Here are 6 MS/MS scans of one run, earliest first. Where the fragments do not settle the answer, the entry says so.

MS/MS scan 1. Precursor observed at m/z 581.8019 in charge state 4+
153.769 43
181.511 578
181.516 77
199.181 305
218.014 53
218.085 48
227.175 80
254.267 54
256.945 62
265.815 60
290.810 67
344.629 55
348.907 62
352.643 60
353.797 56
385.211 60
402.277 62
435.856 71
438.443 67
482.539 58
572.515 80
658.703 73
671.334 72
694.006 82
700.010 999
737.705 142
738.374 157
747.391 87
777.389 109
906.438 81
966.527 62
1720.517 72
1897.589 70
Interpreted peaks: none made
Proposed sequence: no reliable match

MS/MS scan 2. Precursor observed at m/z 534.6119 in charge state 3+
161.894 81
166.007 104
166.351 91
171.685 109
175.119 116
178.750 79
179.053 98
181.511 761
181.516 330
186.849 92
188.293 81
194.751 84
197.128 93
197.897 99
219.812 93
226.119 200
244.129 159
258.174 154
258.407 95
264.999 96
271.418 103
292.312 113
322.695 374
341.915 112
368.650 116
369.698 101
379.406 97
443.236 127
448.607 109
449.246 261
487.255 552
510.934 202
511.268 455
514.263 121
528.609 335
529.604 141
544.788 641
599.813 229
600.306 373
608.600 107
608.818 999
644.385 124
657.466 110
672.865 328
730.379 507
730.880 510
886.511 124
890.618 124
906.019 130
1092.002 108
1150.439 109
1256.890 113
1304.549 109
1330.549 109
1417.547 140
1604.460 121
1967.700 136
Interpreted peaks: 175.119 (y1) | 258.174 (y4++) | 644.385 (y5) | 322.695 (y5++) | 544.788 (y9++) | 608.818 (y10++) | 672.865 (y11++) | 730.379 (y12++) | 487.255 (y12+++) | 510.934 (y13+++) | 514.263 (b5) | 599.813 (y10-H2O++) | 600.306 (y10-NH3++) | 528.609 (precursor-H2O+++) | 730.880 (y12++ isotope)
Proposed sequence: AADKQSELDELRAR (0.98)
Elemental formula: C65H112N22O25 | Calculated mass: 1600.8169 Da | Cleavages seen: 8 of 13 | Organism: Chlamydomonas reinhardtii

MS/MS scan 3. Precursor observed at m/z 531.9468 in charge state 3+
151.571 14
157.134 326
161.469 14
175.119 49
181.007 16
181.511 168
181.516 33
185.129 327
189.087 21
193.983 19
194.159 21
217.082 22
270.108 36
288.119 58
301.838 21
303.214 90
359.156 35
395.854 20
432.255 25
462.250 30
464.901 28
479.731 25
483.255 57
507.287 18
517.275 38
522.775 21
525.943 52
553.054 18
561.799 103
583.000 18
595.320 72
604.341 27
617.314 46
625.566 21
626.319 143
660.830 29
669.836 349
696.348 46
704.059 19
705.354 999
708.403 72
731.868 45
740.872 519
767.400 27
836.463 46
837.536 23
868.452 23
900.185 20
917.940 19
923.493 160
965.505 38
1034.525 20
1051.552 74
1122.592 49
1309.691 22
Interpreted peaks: 175.119 (y1) | 303.214 (y2) | 432.255 (y3) | 595.320 (y4) | 708.403 (y5) | 836.463 (y6) | 923.493 (y7) | 462.250 (y7++) | 1051.552 (y8) | 1122.592 (y9) | 561.799 (y9++) | 626.319 (y10++) | 669.836 (y11++) | 705.354 (y12++) | 740.872 (y13++) | 185.129 (b2) | 1034.525 (y8-NH3) | 517.275 (y8-H2O++) | 617.314 (y10-H2O++) | 660.830 (y11-H2O++) | 696.348 (y12-H2O++) | 731.868 (y13-H2O++) | 157.134 (a2) | 525.943 (precursor-H2O+++) | 189.087 (internal SE-CO) | 217.082 (internal SE) | 270.108 (internal ASE-H2O) | 288.119 (internal ASE) | 359.156 (internal AASE)
Proposed sequence: LAASEAQSQLYEKR (0.99)
Elemental formula: C68H112N20O24 | Calculated mass: 1592.8158 Da | Cleavages seen: 13 of 13 | Organism: Chlamydomonas reinhardtii

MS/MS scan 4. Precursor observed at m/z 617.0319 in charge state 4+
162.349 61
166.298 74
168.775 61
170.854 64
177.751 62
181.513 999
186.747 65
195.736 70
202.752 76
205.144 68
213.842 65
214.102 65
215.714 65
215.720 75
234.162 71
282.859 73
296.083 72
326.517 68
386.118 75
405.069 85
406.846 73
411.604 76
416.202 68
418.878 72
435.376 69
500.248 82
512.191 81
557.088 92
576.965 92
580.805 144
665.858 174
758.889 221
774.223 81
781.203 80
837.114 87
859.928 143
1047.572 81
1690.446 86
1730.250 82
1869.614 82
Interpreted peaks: 580.805 (y10++) | 665.858 (y12++) | 758.889 (y14++) | 859.928 (y16++)
Proposed sequence: EGDEMGQAMDAGLSADERGELKR (0.60)

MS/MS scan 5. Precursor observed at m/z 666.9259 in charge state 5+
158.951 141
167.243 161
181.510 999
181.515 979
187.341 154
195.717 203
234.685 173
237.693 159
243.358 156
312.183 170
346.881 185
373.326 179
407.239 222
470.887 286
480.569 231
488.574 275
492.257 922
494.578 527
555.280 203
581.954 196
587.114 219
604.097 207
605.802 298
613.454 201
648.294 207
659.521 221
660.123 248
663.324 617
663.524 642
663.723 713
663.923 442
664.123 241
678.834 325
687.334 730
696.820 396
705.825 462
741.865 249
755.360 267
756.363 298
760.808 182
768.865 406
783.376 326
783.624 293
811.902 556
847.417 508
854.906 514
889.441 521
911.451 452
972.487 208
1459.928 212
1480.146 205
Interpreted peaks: 492.257 (y4) | 972.487 (y8) | 555.280 (y9++) | 605.802 (y10++) | 687.334 (y11++) | 768.865 (y12++) | 854.906 (y14++) | 911.451 (y15++) | 705.825 (b12++) | 470.887 (b12+++) | 755.360 (b13++) | 811.902 (b14++) | 847.417 (b15++) | 696.820 (b12-H2O++) | 663.324 (precursor-H2O^5) | 663.524 (precursor-NH3^5) | 663.723 (precursor-NH3^5 isotope) | 663.923 (precursor-NH3^5 2nd isotope) | 664.123 (precursor-NH3^5 3rd isotope)
Proposed sequence: VTDSHDRHTLM[Oxidation]TVLATYYTHTIHEPGYR (0.90)
Elemental formula: C146H220N42O46S | Calculated mass: 3329.5888 Da | Cleavages seen: 10 of 27

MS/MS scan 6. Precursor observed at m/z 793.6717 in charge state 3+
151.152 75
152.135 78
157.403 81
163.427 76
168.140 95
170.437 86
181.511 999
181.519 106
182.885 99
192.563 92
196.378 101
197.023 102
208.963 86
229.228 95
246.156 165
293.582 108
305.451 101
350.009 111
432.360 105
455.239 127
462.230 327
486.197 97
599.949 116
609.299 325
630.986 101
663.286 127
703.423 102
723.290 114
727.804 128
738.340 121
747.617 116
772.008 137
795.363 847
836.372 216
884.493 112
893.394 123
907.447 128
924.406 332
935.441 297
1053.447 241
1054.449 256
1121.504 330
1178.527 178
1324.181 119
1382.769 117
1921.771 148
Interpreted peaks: none made
Proposed sequence: not identified

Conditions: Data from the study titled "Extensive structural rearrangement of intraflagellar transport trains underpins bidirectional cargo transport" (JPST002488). The sample originates from Chlamydomonas reinhardtii. The sample: strain: CC-4422 (dhc1b-3, mt+); genotype: dhc1b-3 temperature-sensitive dynein-2 heavy chain mutant; material: cilia; treatment: 34 °C for 10 hours, in situ DSSO cross-linking; medium: Tris-acetate-phosphate (TAP); extract: DSSO cross-linked peptides, size exclusion chromatography fraction; fraction: SEC A2. Proteins were proteolysed with trypsin. Recorded on Orbitrap Eclipse.